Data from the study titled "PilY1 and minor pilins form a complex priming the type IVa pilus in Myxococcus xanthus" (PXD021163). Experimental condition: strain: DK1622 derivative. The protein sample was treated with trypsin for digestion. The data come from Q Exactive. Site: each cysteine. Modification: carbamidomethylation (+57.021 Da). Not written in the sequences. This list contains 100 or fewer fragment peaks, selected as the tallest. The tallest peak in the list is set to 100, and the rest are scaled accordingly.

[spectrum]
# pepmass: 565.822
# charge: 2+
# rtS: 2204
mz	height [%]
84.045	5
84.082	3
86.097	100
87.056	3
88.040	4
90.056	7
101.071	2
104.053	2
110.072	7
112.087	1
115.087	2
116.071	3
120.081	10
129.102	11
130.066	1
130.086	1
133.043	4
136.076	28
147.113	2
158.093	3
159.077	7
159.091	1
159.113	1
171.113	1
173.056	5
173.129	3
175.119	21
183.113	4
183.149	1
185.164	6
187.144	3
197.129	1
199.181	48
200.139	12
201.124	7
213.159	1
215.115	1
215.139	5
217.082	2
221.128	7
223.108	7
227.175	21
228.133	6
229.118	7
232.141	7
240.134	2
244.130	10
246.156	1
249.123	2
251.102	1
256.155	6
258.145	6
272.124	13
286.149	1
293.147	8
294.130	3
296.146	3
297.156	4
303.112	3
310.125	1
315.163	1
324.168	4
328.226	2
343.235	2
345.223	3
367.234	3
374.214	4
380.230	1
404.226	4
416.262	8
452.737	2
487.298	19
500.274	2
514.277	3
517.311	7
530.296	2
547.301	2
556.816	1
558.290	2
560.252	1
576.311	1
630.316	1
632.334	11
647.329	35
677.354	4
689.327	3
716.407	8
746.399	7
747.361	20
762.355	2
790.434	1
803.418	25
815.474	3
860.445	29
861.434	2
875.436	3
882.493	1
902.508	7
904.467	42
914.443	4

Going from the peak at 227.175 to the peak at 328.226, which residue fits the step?
The gap comes to 101.051. The residue that fits is threonine (T), residue mass 101.048.

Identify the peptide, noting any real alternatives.
* LLTGVCAALGR: 99%

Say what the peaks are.
imm L/I 86.097
imm R-NH3 112.087
imm C(cam) 133.043
y1-NH3 158.093
int. TG 159.077
int. LG 171.113
y1 175.119
int. LT-CO 187.144
int. LT-H2O 197.129
a2 199.181
y2-NH3 215.115
int. LT 215.139
b2 227.175
y2 232.141
int. TGV-H2O 240.134
int. TGV 258.145
int. CAA 303.112
y6++ 324.168
b3 328.226
y3 345.223
b4-H2O 367.234
y4 416.262
y9++ 452.737
y5 487.298
y10-H2O++ 500.274
parent-H2O++ 556.816
y6 647.329
y7 746.399
y8 803.418
y9 904.467

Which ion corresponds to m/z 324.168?
Ion: y6++. m/z: 324.168. Corresponds to the last 6 residues (CAALGR), charge 2+.

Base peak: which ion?
m/z 86.097 is assigned as imm L/I, that is, the immonium ion of leucine or isoleucine.

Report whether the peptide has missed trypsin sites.
Missed cleavages: none.

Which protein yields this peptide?
PspC domain protein (MXAN_6440, Q1CYF9), residues 55 to 65.